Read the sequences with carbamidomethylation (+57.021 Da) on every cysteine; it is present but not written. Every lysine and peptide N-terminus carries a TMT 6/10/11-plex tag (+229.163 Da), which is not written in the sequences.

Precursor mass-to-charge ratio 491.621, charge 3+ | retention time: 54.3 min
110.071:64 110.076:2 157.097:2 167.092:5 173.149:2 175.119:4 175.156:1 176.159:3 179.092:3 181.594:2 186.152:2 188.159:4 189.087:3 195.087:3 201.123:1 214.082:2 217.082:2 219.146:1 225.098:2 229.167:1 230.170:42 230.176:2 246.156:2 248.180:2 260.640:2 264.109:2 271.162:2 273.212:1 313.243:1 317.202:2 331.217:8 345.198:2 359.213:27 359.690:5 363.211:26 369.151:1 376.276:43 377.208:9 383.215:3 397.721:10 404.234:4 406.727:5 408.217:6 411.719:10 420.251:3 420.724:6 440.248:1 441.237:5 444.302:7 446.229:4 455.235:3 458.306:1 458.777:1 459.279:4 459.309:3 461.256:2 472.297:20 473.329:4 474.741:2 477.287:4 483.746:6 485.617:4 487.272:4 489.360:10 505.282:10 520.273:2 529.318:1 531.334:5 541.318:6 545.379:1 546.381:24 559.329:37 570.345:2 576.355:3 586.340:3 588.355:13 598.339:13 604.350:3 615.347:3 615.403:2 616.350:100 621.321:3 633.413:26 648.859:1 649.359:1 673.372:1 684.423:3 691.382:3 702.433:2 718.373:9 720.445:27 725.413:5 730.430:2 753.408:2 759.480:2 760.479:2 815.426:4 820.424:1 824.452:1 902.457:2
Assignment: EISGHSSGIK, very high, 99%
PTMs: only the fixed ones | Calculated mass: 1471.8400 Da | Share of listed intensity explained: 72% | Cleavages seen: 9 of 9 | Observed mass: 1471.841 Da | Order not fixed by the main ion series: none
Explained peaks:
110.071 → imm. H
167.092 → int. GH-CO
195.087 → int. GH
201.123 → int. IS
225.098 → int. HS
230.170 → intact tag
331.217 → a1+
359.213 → b1+
369.151 → int. SGHS
376.276 → y1+
377.208 → b5++
411.719 → b6-H2O++
420.251 → y6-H2O++
420.724 → b6++
444.302 → a2+
455.235 → b7-H2O++
472.297 → b2+
483.746 → b8-H2O++
485.617 → parent-H2O+++
489.360 → y2+
531.334 → a3+
541.318 → b3-H2O+
546.381 → y3+
559.329 → b3+
588.355 → a4+
598.339 → b4-H2O+
615.403 → y4-H2O+
616.350 → b4+
633.413 → y4+
702.433 → y5-H2O+
720.445 → y5+
725.413 → a5+
753.408 → b5+

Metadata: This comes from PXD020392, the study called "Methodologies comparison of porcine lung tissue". Sample from Sus scrofa domesticus. Lung proteins extracted by boiling in SDS/NP-40 lysis buffer, BCA and in-gel quantitation, TMT 11-plex labelling, peptide fractionation, Orbitrap LC-MS with MS2, SPS-MS3 or RTS-MS3 acquisition. Experimental condition: material: lung tissue; tmt mix: control and hydrogen sulfide inhalation lung samples; fraction: fraction 4. Digestion was done with trypsin. Instrument and fragmentation method: Orbitrap Fusion Lumos, HCD.